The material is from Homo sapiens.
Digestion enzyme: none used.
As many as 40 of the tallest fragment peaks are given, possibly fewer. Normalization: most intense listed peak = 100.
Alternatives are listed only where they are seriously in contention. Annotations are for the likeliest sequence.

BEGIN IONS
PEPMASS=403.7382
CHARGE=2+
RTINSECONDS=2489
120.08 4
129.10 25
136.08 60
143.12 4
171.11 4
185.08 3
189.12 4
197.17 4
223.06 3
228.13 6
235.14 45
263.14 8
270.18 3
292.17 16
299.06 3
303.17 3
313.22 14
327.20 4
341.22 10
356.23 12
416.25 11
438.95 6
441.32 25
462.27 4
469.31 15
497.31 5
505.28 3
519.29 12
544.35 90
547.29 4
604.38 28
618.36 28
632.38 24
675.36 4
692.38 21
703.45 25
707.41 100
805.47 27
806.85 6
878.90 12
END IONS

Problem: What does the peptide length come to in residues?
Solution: It contains 8 residues.

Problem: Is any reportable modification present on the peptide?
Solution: The answer is no.

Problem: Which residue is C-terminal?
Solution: G = glycine.

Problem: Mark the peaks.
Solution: [(189.12, "y2"), (303.17, "y4"), (416.25, "y5"), (544.35, "y6"), (707.41, "y7"), (263.14, "b2"), (618.36, "b6"), (171.11, "y2-H2O"), (228.13, "y3-H2O"), (235.14, "a2"), (292.17, "internal-YK"), (341.22, "internal-IGGI"), (356.23, "internal-KIGG"), (462.27, "internal-YKIG"), (136.08, "imm. Y")]

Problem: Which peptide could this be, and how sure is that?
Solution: VYKIGGIG
Chance of being right: 99%
Close rivals: nothing close

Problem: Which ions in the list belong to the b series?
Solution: b2 and b6.